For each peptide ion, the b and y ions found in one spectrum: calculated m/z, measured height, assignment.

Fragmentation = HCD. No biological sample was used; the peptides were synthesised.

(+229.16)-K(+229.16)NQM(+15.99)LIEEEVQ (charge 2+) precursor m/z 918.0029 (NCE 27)
147.076	9	y(1)
246.145	9	y(2)
375.187	1	y(3)
504.230	1	y(4)
545.328	6	b(5)(2+)
587.428	3	b(1)
601.870	18	b(6)(2+)
633.273	2	y(5)
666.391	17	b(7)(2+)
701.471	2	b(2)
730.913	23	b(8)(2+)
746.357	1	y(6)
795.434	100	b(9)(2+)
829.530	2	b(3)
844.968	100	b(10)(2+)
976.565	1	b(4)
1089.649	2	b(5)
1202.733	4	b(6)
1331.776	2	b(7)
1589.861	1	b(9)

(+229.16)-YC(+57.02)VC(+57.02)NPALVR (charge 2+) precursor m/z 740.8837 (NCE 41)
175.119	100	y(1)
274.187	10	y(2)
387.271	9	y(3)
393.234	39	b(1)
553.264	63	b(2)
555.361	37	y(5)
652.333	54	b(3)
669.404	8	y(6)
812.363	38	b(4)
829.435	16	y(7)
926.406	92	b(5)
928.503	11	y(8)
1023.459	7	b(6)
1088.534	20	y(9)
1094.496	13	b(7)
1207.580	3	b(8)

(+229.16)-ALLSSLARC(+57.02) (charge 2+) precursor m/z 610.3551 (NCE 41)
179.048	37	y(1)
301.207	68	b(1)
335.150	12	y(2)
414.291	59	b(2)
521.335	19	b(8)(2+)
527.375	53	b(3)
606.303	13	y(5)
614.407	47	b(4)
693.335	30	y(6)
701.440	100	b(5)
806.419	47	y(7)
814.524	35	b(6)
885.561	39	b(7)
919.503	39	y(8)

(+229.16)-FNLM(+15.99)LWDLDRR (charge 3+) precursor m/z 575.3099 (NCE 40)
166.114	100	y(2)(2+)
175.119	36	y(1)
223.627	3	y(3)(2+)
280.169	39	y(4)(2+)
331.220	17	y(2)
337.683	4	y(5)(2+)
377.239	12	b(1)
430.722	6	y(6)(2+)
446.247	3	y(3)
487.264	4	y(7)(2+)
491.282	51	b(2)
559.331	4	y(4)
604.366	44	b(3)
674.358	4	y(5)
751.401	11	b(4)
860.437	2	y(6)
864.485	2	b(5)

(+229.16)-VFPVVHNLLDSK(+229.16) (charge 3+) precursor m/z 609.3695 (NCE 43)
329.239	50	b(1)
376.276	16	y(1)
454.781	22	b(6)(2+)
463.308	76	y(2)
476.307	100	b(2)
511.803	20	b(7)(2+)
528.306	2	y(7)(2+)
568.345	2	b(8)(2+)
573.360	18	b(3)
578.335	41	y(3)
672.428	86	b(4)
691.419	31	y(4)
771.497	70	b(5)
804.503	14	y(5)
908.556	1	b(6)
918.546	11	y(6)
1055.605	2	y(7)

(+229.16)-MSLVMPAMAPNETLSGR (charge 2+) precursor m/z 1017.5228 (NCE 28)
175.119	3	y(1)
232.140	2	y(2)
319.172	3	y(3)
361.211	20	b(1)
448.243	14	b(2)
533.304	13	y(5)
561.327	37	b(3)
660.395	75	b(4)
687.829	2	y(13)(2+)
791.436	100	b(5)
873.442	18	y(8)
944.480	13	y(9)
959.526	7	b(7)
1075.520	5	y(10)
1090.566	10	b(8)
1146.557	4	y(11)
1161.603	17	b(9)
1243.610	85	y(12)
1374.650	38	y(13)
1473.719	15	y(14)
1586.803	4	y(15)
1673.835	7	y(16)

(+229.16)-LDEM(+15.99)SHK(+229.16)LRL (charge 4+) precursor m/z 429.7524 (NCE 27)
132.102	20	y(1)
288.203	5	y(2)
299.206	19	y(5)(3+)
328.217	10	y(6)(3+)
343.254	9	b(1)
377.229	13	y(7)(3+)
379.776	35	y(4)(2+)
401.287	12	y(3)
420.243	20	y(8)(3+)
439.241	5	b(7)(3+)
448.306	69	y(5)(2+)
458.281	86	b(2)
476.936	2	b(8)(3+)
479.729	4	b(6)(2+)
491.822	100	y(6)(2+)
528.969	2	b(9)(3+)
565.339	12	y(7)(2+)
587.324	60	b(3)
687.374	4	y(9)(2+)
734.359	4	b(4)
821.391	3	b(5)

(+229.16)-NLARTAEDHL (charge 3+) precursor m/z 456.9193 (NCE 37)
132.102	6	y(1)
342.721	3	b(4)(2+)
344.213	7	b(1)
384.188	1	y(3)
428.764	3	b(6)(2+)
457.297	8	b(2)
493.285	15	b(7)(2+)
528.334	4	b(3)
550.799	100	b(8)(2+)
619.328	4	b(9)(2+)

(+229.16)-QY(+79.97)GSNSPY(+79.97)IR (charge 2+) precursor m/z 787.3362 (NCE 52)
175.119	100	y(1)
288.203	16	y(2)
358.229	59	b(1)
601.258	16	b(2)
628.285	16	y(4)
658.280	16	b(3)
715.317	7	y(5)
745.312	6	b(4)
859.355	9	b(5)

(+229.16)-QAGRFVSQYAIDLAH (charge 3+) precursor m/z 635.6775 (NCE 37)
120.081	2	imm. F
156.077	81	y(1)
227.114	14	y(2)
321.698	2	b(4)(2+)
340.198	4	y(3)
358.229	3	b(1)
444.766	1	b(6)(2+)
455.225	2	y(4)
552.312	13	b(8)(2+)
633.843	19	b(9)(2+)
669.362	26	b(10)(2+)
725.904	8	b(11)(2+)
774.402	2	y(14)(2+)
783.417	100	b(12)(2+)
839.959	9	b(13)(2+)
875.478	5	b(14)(2+)
1103.616	1	b(8)
1116.568	1	y(10)
1337.716	2	b(10)
1565.827	2	b(12)

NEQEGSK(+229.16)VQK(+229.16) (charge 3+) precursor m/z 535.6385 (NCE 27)
244.093	24	b(2)
372.151	19	b(3)
376.276	20	y(1)
480.834	19	y(4)(2+)
501.194	12	b(4)
501.756	8	b(7)(2+)
504.334	39	y(2)
524.350	15	y(5)(2+)
551.291	7	b(8)(2+)
552.861	100	y(6)(2+)
603.403	23	y(3)
617.382	77	y(7)(2+)
681.411	68	y(8)(2+)
745.933	5	y(9)(2+)

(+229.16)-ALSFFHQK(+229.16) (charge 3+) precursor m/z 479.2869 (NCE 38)
301.207	20	b(1)
321.200	34	y(3)(2+)
376.276	74	y(1)
394.734	4	y(4)(2+)
414.291	29	b(2)
501.323	93	b(3)
504.334	100	y(2)
568.327	4	y(7)(2+)
641.393	34	y(3)
648.392	85	b(4)
788.462	6	y(4)
795.460	45	b(5)
932.519	3	b(6)